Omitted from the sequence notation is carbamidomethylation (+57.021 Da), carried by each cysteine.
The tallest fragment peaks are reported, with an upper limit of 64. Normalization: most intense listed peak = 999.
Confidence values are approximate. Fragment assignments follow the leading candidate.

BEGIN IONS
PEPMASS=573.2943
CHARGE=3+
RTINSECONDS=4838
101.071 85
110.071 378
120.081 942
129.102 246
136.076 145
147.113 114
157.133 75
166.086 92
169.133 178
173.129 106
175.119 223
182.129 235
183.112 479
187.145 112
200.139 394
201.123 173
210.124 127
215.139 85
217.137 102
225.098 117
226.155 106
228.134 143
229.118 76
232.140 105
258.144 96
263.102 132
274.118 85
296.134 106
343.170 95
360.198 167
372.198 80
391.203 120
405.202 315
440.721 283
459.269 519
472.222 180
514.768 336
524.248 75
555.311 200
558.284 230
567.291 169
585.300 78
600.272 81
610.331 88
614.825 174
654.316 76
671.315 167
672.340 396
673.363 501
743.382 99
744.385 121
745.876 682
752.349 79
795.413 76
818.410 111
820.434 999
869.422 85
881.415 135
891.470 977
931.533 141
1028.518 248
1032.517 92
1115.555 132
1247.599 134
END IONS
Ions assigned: {"y1": 175.119, "y2": 232.140, "y3": 360.198, "y4": 459.269, "y6": 673.363, "y7": 820.434, "y8": 891.470, "y9": 1028.518, "y9²⁺": 514.768, "y10": 1115.555, "y10²⁺": 558.284, "y11²⁺": 614.825, "y12²⁺": 672.340, "y13²⁺": 745.876, "y14²⁺": 795.413, "b2": 228.134, "y3-NH3": 343.170, "b2-H2O": 210.124, "b4-H2O": 472.222, "b5-H2O": 585.300, "b7-H2O²⁺": 405.202, "b8-NH3": 881.415, "b8-H2O²⁺": 440.721, "a1": 101.071, "a2": 200.139, "precursor-H2O³⁺": 567.291, "internal IS-CO": 173.129, "internal IS-H2O": 183.112, "internal IS": 201.123, "internal SH": 225.098, "internal DI": 229.118, "internal FD": 263.102, "internal SHA": 296.134, "H immonium": 110.071, "F immonium": 120.081}
Sequence: QVFDISHAFVDVQGR 99%
Mods: none
Elemental formula: C77H116N22O23
Monoisotopic mass: 1716.8584 Da
Explained intensity: 75%
Cleavages seen: 13 of 14
Organism: Toxoplasma gondii
Observed mass: 1716.861 Da

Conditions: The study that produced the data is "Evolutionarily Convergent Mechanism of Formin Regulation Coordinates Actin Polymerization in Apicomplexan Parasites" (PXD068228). The biological source of the sample is Toxoplasma gondii ME49. Sample conditions: strain: ME49; extract: in-gel tryptic digest. Protease for the digest: trypsin. Measured on Orbitrap Eclipse.